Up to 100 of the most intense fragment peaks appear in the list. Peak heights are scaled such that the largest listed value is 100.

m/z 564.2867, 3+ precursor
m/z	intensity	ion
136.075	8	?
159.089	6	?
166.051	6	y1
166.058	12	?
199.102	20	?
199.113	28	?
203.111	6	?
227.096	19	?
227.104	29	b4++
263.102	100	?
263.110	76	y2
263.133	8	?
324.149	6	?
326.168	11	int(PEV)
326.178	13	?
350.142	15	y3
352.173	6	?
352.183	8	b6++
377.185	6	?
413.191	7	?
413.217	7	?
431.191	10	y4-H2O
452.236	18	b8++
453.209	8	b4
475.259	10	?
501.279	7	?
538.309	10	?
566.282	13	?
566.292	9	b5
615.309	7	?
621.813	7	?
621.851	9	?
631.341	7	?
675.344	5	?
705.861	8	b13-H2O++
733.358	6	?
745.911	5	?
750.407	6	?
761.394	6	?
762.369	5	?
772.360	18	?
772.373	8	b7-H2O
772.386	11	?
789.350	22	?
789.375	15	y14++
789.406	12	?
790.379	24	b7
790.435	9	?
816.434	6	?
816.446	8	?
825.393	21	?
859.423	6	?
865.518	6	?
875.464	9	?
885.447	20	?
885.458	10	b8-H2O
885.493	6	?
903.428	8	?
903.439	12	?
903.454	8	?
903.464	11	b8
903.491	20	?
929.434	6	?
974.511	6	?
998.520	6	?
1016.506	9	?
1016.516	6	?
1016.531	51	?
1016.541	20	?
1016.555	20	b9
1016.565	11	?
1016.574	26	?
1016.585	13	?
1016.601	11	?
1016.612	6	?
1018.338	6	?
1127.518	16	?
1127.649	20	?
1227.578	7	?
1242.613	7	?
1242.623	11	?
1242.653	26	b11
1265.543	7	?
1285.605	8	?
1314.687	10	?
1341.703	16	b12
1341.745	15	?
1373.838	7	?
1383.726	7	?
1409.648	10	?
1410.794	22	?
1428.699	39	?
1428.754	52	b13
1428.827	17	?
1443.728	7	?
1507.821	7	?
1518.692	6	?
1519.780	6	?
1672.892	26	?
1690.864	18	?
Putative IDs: {"ISHDLHSLLPEVSPM[Oxidation]": "high, 99%"}
Chemical formula: C74H119N19O24S; Monoisotopic mass: 1689.8396 Da; Bond coverage: 11 of 14; From protein: CMP-N-acetylneuraminate-poly-alpha-2,8-sialyltransferase (ST8SIA4, Q92187); Residues: 120-134; Taxon: Homo sapiens; Order taken from the database: S2-D4, P10-E11

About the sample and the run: The specimen is from Homo sapiens. Sample details: run type: fraction series; strain: IHW09052; material: HLA-homozygous B lymphoblastoid cells; medium: RPMI with 15% fetal bovine serum and sodium pyruvate; extract: HLA-DQ-bound peptides (SPVL3 antibody affinity eluate); fraction: RP-HPLC fraction 23. No protease was used to prepare these peptides. Spectrometer: TripleTOF 5600.